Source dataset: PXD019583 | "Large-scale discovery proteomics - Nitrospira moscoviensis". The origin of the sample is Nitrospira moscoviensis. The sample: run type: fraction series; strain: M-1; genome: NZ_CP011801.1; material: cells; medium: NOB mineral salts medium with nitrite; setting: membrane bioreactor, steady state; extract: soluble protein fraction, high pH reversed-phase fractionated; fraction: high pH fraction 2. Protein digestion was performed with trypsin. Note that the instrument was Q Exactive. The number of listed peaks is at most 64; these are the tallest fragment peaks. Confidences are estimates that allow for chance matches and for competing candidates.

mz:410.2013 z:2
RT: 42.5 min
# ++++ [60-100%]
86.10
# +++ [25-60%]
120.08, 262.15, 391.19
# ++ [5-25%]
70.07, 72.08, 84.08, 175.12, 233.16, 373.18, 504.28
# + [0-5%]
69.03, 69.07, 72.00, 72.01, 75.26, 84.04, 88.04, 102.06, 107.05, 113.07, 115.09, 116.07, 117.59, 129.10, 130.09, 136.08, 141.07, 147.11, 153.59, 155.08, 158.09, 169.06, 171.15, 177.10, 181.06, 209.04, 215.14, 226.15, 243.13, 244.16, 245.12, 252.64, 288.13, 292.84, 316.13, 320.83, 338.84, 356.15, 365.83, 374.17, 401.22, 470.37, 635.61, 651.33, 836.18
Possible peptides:
1) [Gln->pyro-Glu]-QGFIESR: 99%
Modified residues: cyclisation to pyroglutamate on the N-terminus
Precursor mass error: -5.1 ppm
Explained intensity: 74%
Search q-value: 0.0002
Annotated peaks: [(84.04, "a1"), (86.10, "Imm-L/I"), (102.06, "Imm-E"), (120.08, "Imm-F"), (141.07, "a2"), (158.09, "y1-NH3"), (169.06, "b2"), (175.12, "y1"), (215.14, "IE-CO internal"), (243.13, "IE internal"), (245.12, "y2-NH3"), (252.64, "y4++"), (262.15, "y2"), (288.13, "a3"), (316.13, "b3"), (373.18, "y3-H2O"), (391.19, "y3"), (504.28, "y4")]